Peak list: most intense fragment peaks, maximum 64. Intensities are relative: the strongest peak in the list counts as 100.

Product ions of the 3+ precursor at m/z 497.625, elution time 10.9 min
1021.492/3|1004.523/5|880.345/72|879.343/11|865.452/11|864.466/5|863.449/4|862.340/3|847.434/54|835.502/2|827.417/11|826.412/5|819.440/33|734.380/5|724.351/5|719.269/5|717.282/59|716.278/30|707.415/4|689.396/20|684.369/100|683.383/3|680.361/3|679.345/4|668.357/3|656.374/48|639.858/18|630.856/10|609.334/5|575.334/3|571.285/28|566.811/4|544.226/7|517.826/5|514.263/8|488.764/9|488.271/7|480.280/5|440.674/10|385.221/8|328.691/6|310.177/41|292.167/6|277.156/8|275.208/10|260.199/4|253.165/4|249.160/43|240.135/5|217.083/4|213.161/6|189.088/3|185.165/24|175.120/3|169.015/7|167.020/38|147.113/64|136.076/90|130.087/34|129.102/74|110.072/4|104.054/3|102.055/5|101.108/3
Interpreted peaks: 101.108 imm K, 102.055 imm E, 129.102 y1-H2O, 130.087 y1-NH3, 147.113 y1, 185.165 a2, 213.161 b2, 275.208 y2, 517.826 y9^2+, 566.811 y10-NH3^2+, 575.334 y10^2+, 630.856 y11-H2O^2+, 639.858 y11^2+, 656.374 b6, 689.396 y12^2+, 707.415 y6, 835.502 y7
Top candidate: IVEDAKKGIFDKK
Probability correct: 99%
Modifications: none
Molecular formula: C68H115N17O20
Backbone bonds with an ion: 8 of 12
Neutral mass: 1489.853 Da
Residues whose order the peaks leave open: A5-K6, G8-D11
Apparently also in the isolation window: LRDEGIYK [z=2] - 310.177 y2, 385.221 b3, 480.280 y4, 514.263 b4, 571.285 b5, 684.369 b6, 724.351 y6, 847.434 b7

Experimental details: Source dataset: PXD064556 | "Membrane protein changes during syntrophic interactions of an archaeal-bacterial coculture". The study covers Nitratidesulfovibrio vulgaris str. Hildenborough and Methanococcus maripaludis S2. Sample details: treatment: monoculture; material: whole cells; medium: CCMA medium, anaerobic, 37 °C; time: stationary phase. Digestion protease: trypsin. The fragmentation method was HCD, and the measurements were made on Orbitrap Exploris 480.